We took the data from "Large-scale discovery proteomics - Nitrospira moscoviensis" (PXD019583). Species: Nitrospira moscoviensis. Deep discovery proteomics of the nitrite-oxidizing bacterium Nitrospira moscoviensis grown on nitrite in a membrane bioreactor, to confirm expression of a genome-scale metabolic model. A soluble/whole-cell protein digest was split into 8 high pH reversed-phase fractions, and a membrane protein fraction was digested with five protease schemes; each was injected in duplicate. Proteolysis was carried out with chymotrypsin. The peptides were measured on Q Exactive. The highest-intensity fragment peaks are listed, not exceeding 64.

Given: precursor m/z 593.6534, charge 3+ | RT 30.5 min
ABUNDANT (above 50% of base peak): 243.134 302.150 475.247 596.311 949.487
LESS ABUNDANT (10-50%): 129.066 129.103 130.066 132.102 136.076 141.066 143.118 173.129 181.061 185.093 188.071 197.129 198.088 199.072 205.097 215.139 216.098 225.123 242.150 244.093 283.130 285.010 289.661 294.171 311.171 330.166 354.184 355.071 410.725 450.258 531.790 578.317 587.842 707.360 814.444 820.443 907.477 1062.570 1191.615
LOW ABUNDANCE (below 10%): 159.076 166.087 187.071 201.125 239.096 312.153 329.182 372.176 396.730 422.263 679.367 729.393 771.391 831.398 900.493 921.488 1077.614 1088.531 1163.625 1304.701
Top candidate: RHGVQELEIELQSQL
P(correct): 0.99
Formula: C76H127N23O26
Calculated mass: 1777.9323 Da
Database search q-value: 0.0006
From protein: Keratin, type I cytoskeletal 9 (KRT9, P35527)
Protein positions: 374-388
Species: Homo sapiens
Neutral mass: 1777.938 Da
Order taken from the database: R1-H2, G3-V4, Q12-Q14
Ions assigned: 132.102 = y1, 198.088 = int QS-H2O, 216.098 = int QS, 242.150 = y2-H2O, 243.134 = y2-NH3, 289.661 = b5++, 294.171 = b2, 329.182 = y3-H2O, 330.166 = y3-NH3, 354.184 = b6++, 372.176 = int ELE, 410.725 = b7++, 422.263 = a4, 450.258 = b4, 475.247 = y4, 531.790 = b9++, 578.317 = b5, 596.311 = b10++, 679.367 = a6, 707.360 = b6, 820.443 = b7, 921.488 = a8, 949.487 = b8, 1062.570 = b9, 1163.625 = a10, 1191.615 = b10, 1304.701 = b11